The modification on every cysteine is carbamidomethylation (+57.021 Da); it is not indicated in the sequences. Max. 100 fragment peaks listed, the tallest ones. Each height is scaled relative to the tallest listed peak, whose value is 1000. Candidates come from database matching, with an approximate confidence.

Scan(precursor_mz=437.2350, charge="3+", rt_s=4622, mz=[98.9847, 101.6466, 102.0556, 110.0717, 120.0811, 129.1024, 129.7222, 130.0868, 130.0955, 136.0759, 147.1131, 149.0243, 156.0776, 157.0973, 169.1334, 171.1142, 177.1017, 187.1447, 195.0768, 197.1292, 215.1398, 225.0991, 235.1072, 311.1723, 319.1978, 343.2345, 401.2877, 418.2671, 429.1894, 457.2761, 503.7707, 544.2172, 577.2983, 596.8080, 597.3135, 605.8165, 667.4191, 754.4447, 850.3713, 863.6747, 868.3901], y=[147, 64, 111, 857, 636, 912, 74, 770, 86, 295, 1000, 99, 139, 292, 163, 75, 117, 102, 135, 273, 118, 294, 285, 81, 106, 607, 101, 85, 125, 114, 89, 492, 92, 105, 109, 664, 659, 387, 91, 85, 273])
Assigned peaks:
y1+ +K: 147.1131
y3+ +PV: 343.2345
y4+ +N: 457.2761
y6+ +PI: 667.4191
y7+ +S: 754.4447
y9++ +N[Deamidated]H: 503.7707
y10++ +F: 577.2983
y11++ +G: 605.8165
b2+ +VG: 157.0973
y1-NH3+: 130.0868
y11-H2O++: 596.8080
a2+: 129.1024
PV-CO internal: 169.1334
PV internal: 197.1292
HS internal: 225.0991
NPV internal: 311.1723
imm. H: 110.0717
imm. F: 120.0811
y11-H2O++ iso1: 597.3135
Best match: VGFN[Deamidated]HSPINPVK
Est. probability: 95%
Mods: deamidation on N4; Chemical formula: C60H92N16O17; Bonds covered: 8 of 11; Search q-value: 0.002; Observed mass: 1308.683 Da; Order taken from the database: N4-H5, P7-I8, P10-V11

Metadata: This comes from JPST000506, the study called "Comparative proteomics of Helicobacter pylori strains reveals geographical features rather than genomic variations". Experimental condition: organism: Helicobacter pylori. Peptides were produced with trypsin as the protease.